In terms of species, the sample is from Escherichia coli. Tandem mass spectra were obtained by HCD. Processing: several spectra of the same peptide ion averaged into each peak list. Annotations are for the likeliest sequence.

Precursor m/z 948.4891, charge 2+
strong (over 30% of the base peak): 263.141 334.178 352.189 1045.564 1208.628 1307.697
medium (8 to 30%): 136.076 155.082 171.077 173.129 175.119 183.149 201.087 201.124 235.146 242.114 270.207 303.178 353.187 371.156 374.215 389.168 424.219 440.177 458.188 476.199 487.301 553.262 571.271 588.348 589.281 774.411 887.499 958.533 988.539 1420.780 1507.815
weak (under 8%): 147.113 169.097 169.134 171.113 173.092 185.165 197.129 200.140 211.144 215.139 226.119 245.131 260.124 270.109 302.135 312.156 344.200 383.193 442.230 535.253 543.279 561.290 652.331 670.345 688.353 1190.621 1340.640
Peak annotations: 175.119 [y1+], 303.178 [y2+], 374.215 [y3+], 487.301 [y4+], 588.348 [y5+], 774.411 [y6+], 887.499 [y7+], 958.533 [y8+], 1045.564 [y9+], 1208.628 [y10+], 1307.697 [y11+], 1420.780 [y12+], 1507.815 [y13+], 260.124 [b3+], 389.168 [b4+], 476.199 [b5+], 589.281 [b6+], 688.353 [b7+], 1190.621 [y10-H2O+], 171.077 [b2-H2O+], 242.114 [b3-H2O+], 371.156 [b4-H2O+], 458.188 [b5-H2O+], 571.271 [b6-H2O+], 670.345 [b7-H2O+], 561.290 [a6+], 155.082 [internal TA-H2O], 173.092 [internal TA], 173.129 [internal SI-CO], 197.129 [internal TL-H2O], 201.087 [internal AE], 201.124 [internal SI], 215.139 [internal TL], 235.146 [internal VY-CO], 263.141 [internal VY], 302.135 [internal TAE], 136.076 [immonium Y]
Peptide call: STAESIVYSALE(cam)TLAQR (prob. 99%)
Modifications: carbamidomethylation on E12; Calculated monoisotopic mass: 1894.9636 Da; Source protein: Small ribosomal subunit protein uS7 (rpsG, P02359); Protein positions: 37-53